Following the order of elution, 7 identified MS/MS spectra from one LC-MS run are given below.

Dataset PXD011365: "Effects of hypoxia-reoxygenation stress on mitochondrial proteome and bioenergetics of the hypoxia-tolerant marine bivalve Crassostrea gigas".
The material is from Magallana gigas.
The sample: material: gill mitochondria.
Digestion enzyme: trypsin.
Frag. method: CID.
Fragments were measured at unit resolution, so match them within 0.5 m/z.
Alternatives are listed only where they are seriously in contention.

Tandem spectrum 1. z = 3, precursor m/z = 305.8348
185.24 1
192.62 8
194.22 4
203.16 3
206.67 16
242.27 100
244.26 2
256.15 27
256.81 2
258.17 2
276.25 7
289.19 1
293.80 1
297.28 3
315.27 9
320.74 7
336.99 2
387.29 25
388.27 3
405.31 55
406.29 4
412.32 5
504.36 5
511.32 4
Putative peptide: SRAPVEEK
Certainty: 99%
Also possible: none close
Peak assignments:
185.24 1 n/a
192.62 8 n/a
194.22 4 n/a
203.16 3 y(3)++
206.67 16 b(4)++
242.27 100 n/a
244.26 2 b(2)
256.15 27 b(5)++
256.81 2 n/a
258.17 2 n/a
276.25 7 y(2)
289.19 1 n/a
293.80 1 n/a
297.28 3 b(3)-H2O
315.27 9 b(3)
320.74 7 b(6)++
336.99 2 n/a
387.29 25 y(3)-H2O
388.27 3 n/a
405.31 55 y(3)
406.29 4 y(3) iso1
412.32 5 b(4)
504.36 5 y(4)
511.32 4 b(5)

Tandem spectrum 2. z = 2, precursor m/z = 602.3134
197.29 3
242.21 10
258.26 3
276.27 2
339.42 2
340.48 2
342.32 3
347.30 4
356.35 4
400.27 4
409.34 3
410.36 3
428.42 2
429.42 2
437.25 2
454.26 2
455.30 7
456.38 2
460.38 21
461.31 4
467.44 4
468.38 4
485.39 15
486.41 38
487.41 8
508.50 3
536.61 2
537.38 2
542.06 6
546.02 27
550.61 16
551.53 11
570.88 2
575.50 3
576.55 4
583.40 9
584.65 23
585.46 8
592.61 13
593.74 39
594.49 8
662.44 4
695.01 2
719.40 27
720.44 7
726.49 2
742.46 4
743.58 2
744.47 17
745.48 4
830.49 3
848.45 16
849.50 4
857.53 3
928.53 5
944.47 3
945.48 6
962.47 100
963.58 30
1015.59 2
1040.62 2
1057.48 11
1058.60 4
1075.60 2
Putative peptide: LKNEGSDLAEK
Certainty: 99%
Also possible: none close
Peak assignments:
197.29 3 n/a
242.21 10 b(2)
258.26 3 y(2)-H2O
276.27 2 y(2)
339.42 2 n/a
340.48 2 n/a
342.32 3 n/a
347.30 4 y(3)
356.35 4 b(3)
400.27 4 n/a
409.34 3 n/a
410.36 3 n/a
428.42 2 n/a
429.42 2 n/a
437.25 2 n/a
454.26 2 n/a
455.30 7 n/a
456.38 2 n/a
460.38 21 y(4)
461.31 4 y(4) iso1
467.44 4 b(4)-H2O
468.38 4 b(4)-NH3
485.39 15 b(4)
486.41 38 n/a
487.41 8 n/a
508.50 3 n/a
536.61 2 n/a
537.38 2 n/a
542.06 6 n/a
546.02 27 y(10)++
550.61 16 n/a
551.53 11 n/a
570.88 2 n/a
575.50 3 y(5)
576.55 4 n/a
583.40 9 n/a
584.65 23 n/a
585.46 8 n/a
592.61 13 n/a
593.74 39 prec-H2O++
594.49 8 n/a
662.44 4 y(6)
695.01 2 n/a
719.40 27 y(7)
720.44 7 y(7) iso1
726.49 2 b(7)-H2O
742.46 4 n/a
743.58 2 n/a
744.47 17 b(7)
745.48 4 b(7) iso1
830.49 3 y(8)-H2O
848.45 16 y(8)
849.50 4 y(8) iso1
857.53 3 b(8)
928.53 5 b(9)
944.47 3 y(9)-H2O
945.48 6 y(9)-NH3
962.47 100 y(9)
963.58 30 y(9) iso1
1015.59 2 n/a
1040.62 2 b(10)-NH3
1057.48 11 b(10)
1058.60 4 b(10) iso1
1075.60 2 n/a

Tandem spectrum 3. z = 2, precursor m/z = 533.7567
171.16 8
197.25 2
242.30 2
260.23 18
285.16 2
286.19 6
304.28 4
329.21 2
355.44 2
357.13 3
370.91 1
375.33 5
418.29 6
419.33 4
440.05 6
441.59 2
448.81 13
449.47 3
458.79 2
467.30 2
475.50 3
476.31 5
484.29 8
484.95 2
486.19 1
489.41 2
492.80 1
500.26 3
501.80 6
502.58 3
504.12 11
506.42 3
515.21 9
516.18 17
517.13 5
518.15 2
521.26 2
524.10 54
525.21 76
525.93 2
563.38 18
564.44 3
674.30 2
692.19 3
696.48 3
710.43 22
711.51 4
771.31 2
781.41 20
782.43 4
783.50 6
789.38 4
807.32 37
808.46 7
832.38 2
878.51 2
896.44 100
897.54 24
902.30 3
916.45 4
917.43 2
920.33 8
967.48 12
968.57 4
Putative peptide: VADAM[Oxidation]STDLK
Certainty: 99%
Also possible: none close
Peak assignments:
171.16 8 b(2)
197.25 2 n/a
242.30 2 y(2)-H2O
260.23 18 y(2)
285.16 2 n/a
286.19 6 b(3)
304.28 4 n/a
329.21 2 a(4)
355.44 2 n/a
357.13 3 b(4)
370.91 1 n/a
375.33 5 y(3)
418.29 6 n/a
419.33 4 n/a
440.05 6 n/a
441.59 2 n/a
448.81 13 y(8)++
449.47 3 n/a
458.79 2 n/a
467.30 2 n/a
475.50 3 n/a
476.31 5 y(4)
484.29 8 y(9)++
484.95 2 n/a
486.19 1 n/a
489.41 2 n/a
492.80 1 n/a
500.26 3 n/a
501.80 6 n/a
502.58 3 n/a
504.12 11 b(5)
506.42 3 n/a
515.21 9 n/a
516.18 17 n/a
517.13 5 n/a
518.15 2 n/a
521.26 2 n/a
524.10 54 n/a
525.21 76 prec-H2O++
525.93 2 n/a
563.38 18 y(5)
564.44 3 y(5) iso1
674.30 2 b(7)-H2O
692.19 3 n/a
696.48 3 n/a
710.43 22 y(6)
711.51 4 y(6) iso1
771.31 2 n/a
781.41 20 y(7)
782.43 4 y(7) iso1
783.50 6 n/a
789.38 4 b(8)-H2O
807.32 37 b(8)
808.46 7 b(8) iso1
832.38 2 n/a
878.51 2 y(8)-H2O
896.44 100 y(8)
897.54 24 y(8) iso1
902.30 3 n/a
916.45 4 n/a
917.43 2 n/a
920.33 8 b(9)
967.48 12 y(9)
968.57 4 y(9) iso1

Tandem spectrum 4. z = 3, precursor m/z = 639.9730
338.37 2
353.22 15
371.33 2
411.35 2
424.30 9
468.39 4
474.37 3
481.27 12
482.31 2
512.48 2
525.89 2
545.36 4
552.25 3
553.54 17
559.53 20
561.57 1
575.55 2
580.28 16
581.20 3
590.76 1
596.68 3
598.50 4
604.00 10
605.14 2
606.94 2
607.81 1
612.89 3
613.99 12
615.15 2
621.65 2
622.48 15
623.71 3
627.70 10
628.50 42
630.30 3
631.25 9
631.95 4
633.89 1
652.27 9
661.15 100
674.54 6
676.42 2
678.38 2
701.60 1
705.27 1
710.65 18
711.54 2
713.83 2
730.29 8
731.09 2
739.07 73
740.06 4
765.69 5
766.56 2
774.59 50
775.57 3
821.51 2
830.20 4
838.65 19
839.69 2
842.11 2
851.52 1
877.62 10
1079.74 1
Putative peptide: ELQAGVNRDNM[Oxidation]EAQQAK
Certainty: 99%
Also possible: none close
Peak assignments:
338.37 2 n/a
353.22 15 b(3)-H2O
371.33 2 b(3)
411.35 2 y(7)++
424.30 9 b(4)-H2O
468.39 4 n/a
474.37 3 y(4)
481.27 12 b(5)-H2O
482.31 2 b(5)-H2O iso1
512.48 2 n/a
525.89 2 y(9)++
545.36 4 y(5)
552.25 3 n/a
553.54 17 n/a
559.53 20 y(15)+++
561.57 1 n/a
575.55 2 n/a
580.28 16 b(6)-H2O
581.20 3 n/a
590.76 1 n/a
596.68 3 n/a
598.50 4 b(6)
604.00 10 y(10)++
605.14 2 n/a
606.94 2 n/a
607.81 1 n/a
612.89 3 n/a
613.99 12 b(11)-H2O++
615.15 2 n/a
621.65 2 n/a
622.48 15 n/a
623.71 3 n/a
627.70 10 n/a
628.50 42 n/a
630.30 3 n/a
631.25 9 n/a
631.95 4 n/a
633.89 1 n/a
652.27 9 y(11)-NH3++ or y(11)-H2O++
661.15 100 y(11)++
674.54 6 y(6)
676.42 2 n/a
678.38 2 n/a
701.60 1 n/a
705.27 1 n/a
710.65 18 y(12)++
711.54 2 n/a
713.83 2 n/a
730.29 8 y(13)-NH3++ or y(13)-H2O++
731.09 2 n/a
739.07 73 y(13)++
740.06 4 n/a
765.69 5 n/a
766.56 2 n/a
774.59 50 y(14)++
775.57 3 n/a
821.51 2 y(7)
830.20 4 n/a
838.65 19 y(15)++
839.69 2 n/a
842.11 2 n/a
851.52 1 n/a
877.62 10 b(16)-H2O++
1079.74 1 n/a

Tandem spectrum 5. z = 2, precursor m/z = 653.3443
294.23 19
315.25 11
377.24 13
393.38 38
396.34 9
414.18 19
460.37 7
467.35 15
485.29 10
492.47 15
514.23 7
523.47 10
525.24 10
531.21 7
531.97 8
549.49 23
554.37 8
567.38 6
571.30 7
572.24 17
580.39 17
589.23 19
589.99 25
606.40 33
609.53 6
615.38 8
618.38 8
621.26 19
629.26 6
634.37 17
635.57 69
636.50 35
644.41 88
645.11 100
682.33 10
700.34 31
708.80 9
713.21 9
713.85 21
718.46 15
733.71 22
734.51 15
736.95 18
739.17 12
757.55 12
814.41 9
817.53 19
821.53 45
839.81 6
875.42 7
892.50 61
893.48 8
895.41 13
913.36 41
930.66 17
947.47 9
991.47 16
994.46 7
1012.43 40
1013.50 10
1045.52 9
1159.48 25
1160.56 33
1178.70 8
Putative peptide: TAAAVASQGGVVM[Oxidation]K
Certainty: 99%
Also possible: none close
Peak assignments:
294.23 19 y(2)
315.25 11 b(4)
377.24 13 n/a
393.38 38 y(3)
396.34 9 b(5)-H2O
414.18 19 b(5)
460.37 7 n/a
467.35 15 b(6)-H2O
485.29 10 b(6)
492.47 15 y(4)
514.23 7 n/a
523.47 10 n/a
525.24 10 n/a
531.21 7 y(5)-H2O
531.97 8 y(11)++
549.49 23 y(5)
554.37 8 b(7)-H2O
567.38 6 y(12)++
571.30 7 n/a
572.24 17 b(7)
580.39 17 n/a
589.23 19 n/a
589.99 25 n/a
606.40 33 y(6)
609.53 6 n/a
615.38 8 n/a
618.38 8 n/a
621.26 19 n/a
629.26 6 n/a
634.37 17 n/a
635.57 69 n/a
636.50 35 n/a
644.41 88 prec-H2O++
645.11 100 n/a
682.33 10 b(8)-H2O
700.34 31 b(8)
708.80 9 n/a
713.21 9 n/a
713.85 21 n/a
718.46 15 n/a
733.71 22 n/a
734.51 15 n/a
736.95 18 n/a
739.17 12 n/a
757.55 12 b(9)
814.41 9 b(10)
817.53 19 n/a
821.53 45 y(8)
839.81 6 n/a
875.42 7 y(9)-NH3
892.50 61 y(9)
893.48 8 y(9) iso1
895.41 13 b(11)-H2O
913.36 41 b(11)
930.66 17 n/a
947.47 9 n/a
991.47 16 y(10)
994.46 7 b(12)-H2O
1012.43 40 b(12)
1013.50 10 b(12) iso1
1045.52 9 y(11)-NH3
1159.48 25 b(13)
1160.56 33 n/a
1178.70 8 n/a

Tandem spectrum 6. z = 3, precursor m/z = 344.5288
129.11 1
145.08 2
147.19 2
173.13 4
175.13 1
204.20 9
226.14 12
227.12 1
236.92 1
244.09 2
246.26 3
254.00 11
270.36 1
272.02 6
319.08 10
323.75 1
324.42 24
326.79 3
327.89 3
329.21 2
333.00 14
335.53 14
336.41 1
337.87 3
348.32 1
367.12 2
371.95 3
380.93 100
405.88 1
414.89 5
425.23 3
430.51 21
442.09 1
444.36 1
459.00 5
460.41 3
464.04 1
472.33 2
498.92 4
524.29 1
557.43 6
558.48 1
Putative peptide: DGVITVKDGK
Certainty: 99%
Also possible: none close
Peak assignments:
129.11 1 n/a
145.08 2 n/a
147.19 2 n/a
173.13 4 b(2)
175.13 1 n/a
204.20 9 y(2)
226.14 12 n/a
227.12 1 n/a
236.92 1 n/a
244.09 2 n/a
246.26 3 n/a
254.00 11 n/a
270.36 1 n/a
272.02 6 n/a
319.08 10 y(3)
323.75 1 n/a
324.42 24 y(6)++
326.79 3 n/a
327.89 3 n/a
329.21 2 n/a
333.00 14 n/a
335.53 14 n/a
336.41 1 n/a
337.87 3 n/a
348.32 1 n/a
367.12 2 n/a
371.95 3 n/a
380.93 100 y(7)++
405.88 1 n/a
414.89 5 b(8)++
425.23 3 n/a
430.51 21 y(8)++
442.09 1 n/a
444.36 1 n/a
459.00 5 y(9)++
460.41 3 n/a
464.04 1 n/a
472.33 2 n/a
498.92 4 n/a
524.29 1 n/a
557.43 6 n/a
558.48 1 n/a

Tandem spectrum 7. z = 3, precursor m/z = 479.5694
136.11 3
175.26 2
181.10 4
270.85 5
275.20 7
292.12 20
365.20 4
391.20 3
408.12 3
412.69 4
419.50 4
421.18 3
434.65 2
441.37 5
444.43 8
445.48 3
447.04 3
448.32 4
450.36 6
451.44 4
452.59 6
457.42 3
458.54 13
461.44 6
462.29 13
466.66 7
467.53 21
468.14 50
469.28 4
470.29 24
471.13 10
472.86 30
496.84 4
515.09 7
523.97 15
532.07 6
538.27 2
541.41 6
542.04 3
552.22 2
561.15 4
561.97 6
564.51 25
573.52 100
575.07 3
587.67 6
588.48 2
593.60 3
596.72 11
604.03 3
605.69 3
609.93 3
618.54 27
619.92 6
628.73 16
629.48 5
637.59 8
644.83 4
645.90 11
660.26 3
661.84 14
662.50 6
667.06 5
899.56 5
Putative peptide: YQVM[Oxidation]PFDHQKK
Certainty: 98%
Also possible: none close
Peak assignments:
136.11 3 n/a
175.26 2 n/a
181.10 4 n/a
270.85 5 n/a
275.20 7 n/a
292.12 20 b(2)
365.20 4 n/a
391.20 3 b(3)
408.12 3 n/a
412.69 4 n/a
419.50 4 n/a
421.18 3 n/a
434.65 2 n/a
441.37 5 n/a
444.43 8 n/a
445.48 3 n/a
447.04 3 n/a
448.32 4 n/a
450.36 6 y(7)++
451.44 4 n/a
452.59 6 n/a
457.42 3 n/a
458.54 13 n/a
461.44 6 n/a
462.29 13 n/a
466.66 7 n/a
467.53 21 n/a
468.14 50 n/a
469.28 4 n/a
470.29 24 n/a
471.13 10 n/a
472.86 30 n/a
496.84 4 n/a
515.09 7 n/a
523.97 15 y(8)++
532.07 6 n/a
538.27 2 b(4)
541.41 6 n/a
542.04 3 n/a
552.22 2 n/a
561.15 4 n/a
561.97 6 n/a
564.51 25 y(9)-H2O++
573.52 100 y(9)++
575.07 3 n/a
587.67 6 n/a
588.48 2 n/a
593.60 3 n/a
596.72 11 n/a
604.03 3 n/a
605.69 3 n/a
609.93 3 n/a
618.54 27 n/a
619.92 6 n/a
628.73 16 y(10)-H2O++ or y(10)-NH3++
629.48 5 n/a
637.59 8 y(10)++
644.83 4 n/a
645.90 11 b(10)++
660.26 3 n/a
661.84 14 n/a
662.50 6 n/a
667.06 5 n/a
899.56 5 y(7)